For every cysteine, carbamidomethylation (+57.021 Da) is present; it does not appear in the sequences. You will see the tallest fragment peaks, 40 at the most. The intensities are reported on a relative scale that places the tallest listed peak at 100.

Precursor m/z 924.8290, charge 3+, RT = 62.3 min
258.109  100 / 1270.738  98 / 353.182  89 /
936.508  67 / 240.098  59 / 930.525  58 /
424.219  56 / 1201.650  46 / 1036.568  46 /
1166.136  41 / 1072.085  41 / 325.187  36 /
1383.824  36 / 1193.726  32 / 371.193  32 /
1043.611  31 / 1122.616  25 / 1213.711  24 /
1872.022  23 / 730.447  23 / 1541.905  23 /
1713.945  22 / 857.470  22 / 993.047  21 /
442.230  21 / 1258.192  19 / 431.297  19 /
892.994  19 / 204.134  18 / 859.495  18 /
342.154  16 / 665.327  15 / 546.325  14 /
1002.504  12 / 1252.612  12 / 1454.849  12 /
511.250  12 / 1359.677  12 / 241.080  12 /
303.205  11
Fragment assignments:
m/z 204.134: y2
m/z 240.098: b2-H2O
m/z 241.080: b2-NH3
m/z 258.109: b2
m/z 303.205: y3
m/z 353.182: b3-H2O
m/z 371.193: b3
m/z 424.219: b4-H2O
m/z 431.297: y4
m/z 442.230: b4
m/z 511.250: b5-H2O
m/z 546.325: y5
m/z 730.447: y7
m/z 857.470: y18++
m/z 859.495: y8
m/z 892.994: y19++
m/z 930.525: y9
m/z 936.508: y20++
m/z 993.047: y21++
m/z 1036.568: y22++
m/z 1043.611: y10
m/z 1072.085: y23++
m/z 1122.616: y24++
m/z 1166.136: y25++
m/z 1201.650: y26++
m/z 1213.711: y12
m/z 1258.192: y27++
m/z 1270.738: y13
m/z 1383.824: y14
m/z 1454.849: y15
m/z 1541.905: y16
m/z 1713.945: y18
m/z 1872.022: y20
Best candidate: EQIASTASISAGDSAIGGLIAEALDKVGK
Probability correct: 0.99
Chemical formula: C118H202N32O44
Mass error: +3.6 ppm
Matched intensity: 90%
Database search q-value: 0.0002
Precursor neutral mass: 2771.465 Da
Order not shown by the fragments: E1-Q2, G12-D13, G18-L19, A23-L24, G28-K29

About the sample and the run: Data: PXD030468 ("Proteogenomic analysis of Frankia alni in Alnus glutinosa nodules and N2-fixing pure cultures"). The biological source of the sample is Frankia alni. Cleaved with trypsin. Acquisition instrument: Q Exactive HF.